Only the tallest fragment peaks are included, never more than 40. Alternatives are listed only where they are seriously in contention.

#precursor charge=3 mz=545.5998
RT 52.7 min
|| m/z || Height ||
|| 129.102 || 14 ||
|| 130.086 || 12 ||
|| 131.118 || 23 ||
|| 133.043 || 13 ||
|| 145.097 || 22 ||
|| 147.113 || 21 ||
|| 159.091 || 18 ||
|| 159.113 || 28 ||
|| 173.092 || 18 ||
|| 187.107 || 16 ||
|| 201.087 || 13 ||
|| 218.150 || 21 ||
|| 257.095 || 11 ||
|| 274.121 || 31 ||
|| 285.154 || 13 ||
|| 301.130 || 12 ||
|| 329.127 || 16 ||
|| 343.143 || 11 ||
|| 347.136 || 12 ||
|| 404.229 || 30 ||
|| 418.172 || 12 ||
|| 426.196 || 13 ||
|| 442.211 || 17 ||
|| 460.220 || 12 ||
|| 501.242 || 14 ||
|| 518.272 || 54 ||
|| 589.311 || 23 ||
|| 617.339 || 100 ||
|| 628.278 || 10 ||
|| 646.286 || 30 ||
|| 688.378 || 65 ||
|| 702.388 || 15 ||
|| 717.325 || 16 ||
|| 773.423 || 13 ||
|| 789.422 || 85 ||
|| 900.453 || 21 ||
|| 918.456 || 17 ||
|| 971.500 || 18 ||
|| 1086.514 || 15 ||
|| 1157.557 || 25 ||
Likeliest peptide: IC(cam)SVADAETAVNWAK (near certain, 99%)
Calculated mass: 1633.7770 Da
Explained intensity: 90%
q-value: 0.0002
Source protein: CFEM domain-containing protein (SMACR_07261, A0A8S8ZM81)
Location: 70-84
Observed mass: 1633.778 Da
Cleavage: one end was not made by the enzyme
Peak annotations: 147.113 y1, 218.150 y2, 404.229 y3, 518.272 y4, 617.339 y5, 688.378 y6, 789.422 y7, 918.456 y8, 274.121 b2, 460.220 b4, 646.286 b6, 717.325 b7, 129.102 y1-H2O, 130.086 y1-NH3, 501.242 y4-NH3, 900.453 y8-H2O, 971.500 y9-H2O, 1086.514 y10-H2O, 1157.557 y11-H2O, 343.143 b3-H2O, 442.211 b4-H2O, 628.278 b6-H2O, 145.097 int(TA-CO), 159.113 int(SV-CO), 173.092 int(TA), 187.107 int(SV), 201.087 int(AE), 285.154 int(AVN), 301.130 int(NW), 329.127 int(C(cam)SV-H2O), 347.136 int(C(cam)SV), 418.172 int(C(cam)SVA), 133.043 imm. C(cam), 159.091 imm. W

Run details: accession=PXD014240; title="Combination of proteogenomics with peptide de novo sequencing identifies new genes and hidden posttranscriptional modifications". The sample was prepared from Sordaria macrospora. Experimental condition: strain: R19027 (wild type); genotype: wild type; genome: PRJNA391581; material: mycelium; time: 7 days; medium: BMM liquid medium; method: trypsin digestion, pH 8. Digestion: trypsin.